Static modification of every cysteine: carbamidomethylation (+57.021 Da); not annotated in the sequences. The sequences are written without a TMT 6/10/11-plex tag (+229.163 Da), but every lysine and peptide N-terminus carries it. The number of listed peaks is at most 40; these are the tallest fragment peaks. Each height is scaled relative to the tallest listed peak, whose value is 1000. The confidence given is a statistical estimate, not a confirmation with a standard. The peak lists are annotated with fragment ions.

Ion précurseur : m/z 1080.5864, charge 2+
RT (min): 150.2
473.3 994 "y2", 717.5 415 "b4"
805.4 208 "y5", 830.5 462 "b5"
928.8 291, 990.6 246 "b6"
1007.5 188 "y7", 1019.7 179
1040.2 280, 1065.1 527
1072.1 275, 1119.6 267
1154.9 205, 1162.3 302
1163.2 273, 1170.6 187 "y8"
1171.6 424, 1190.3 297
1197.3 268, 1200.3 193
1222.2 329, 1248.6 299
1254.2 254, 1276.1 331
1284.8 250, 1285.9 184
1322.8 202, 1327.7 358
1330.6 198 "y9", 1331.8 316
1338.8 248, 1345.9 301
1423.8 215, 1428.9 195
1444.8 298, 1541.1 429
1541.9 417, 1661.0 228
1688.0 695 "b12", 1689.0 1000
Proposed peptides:
1. TCLLICYTTNAFPK, high
Modifications: only the fixed ones
Molecular formula: C92[13C]8H160N20[15N]2O26S2
Calculated monoisotopic mass: 2159.1525 Da
Precursor error: +2.7 ppm
From protein: Rho-related GTP-binding protein RhoG (RHOG, P84095)
Species: Homo sapiens
Order not fixed by the main ion series: T1-L4, N10-F12, P13-K14

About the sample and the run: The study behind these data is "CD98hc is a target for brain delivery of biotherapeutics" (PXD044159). Sample: Homo sapiens. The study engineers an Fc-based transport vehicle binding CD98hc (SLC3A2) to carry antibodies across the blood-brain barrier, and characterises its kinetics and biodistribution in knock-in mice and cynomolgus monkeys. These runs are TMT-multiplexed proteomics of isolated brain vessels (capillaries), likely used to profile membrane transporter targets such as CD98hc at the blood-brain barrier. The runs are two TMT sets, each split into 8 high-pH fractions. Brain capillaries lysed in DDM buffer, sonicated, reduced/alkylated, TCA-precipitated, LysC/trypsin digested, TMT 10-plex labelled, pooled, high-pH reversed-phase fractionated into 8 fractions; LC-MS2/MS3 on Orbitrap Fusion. The proteins underwent trypsin digestion. Setup: Orbitrap Fusion, CID. Expect fragment mass errors of up to 0.5 m/z.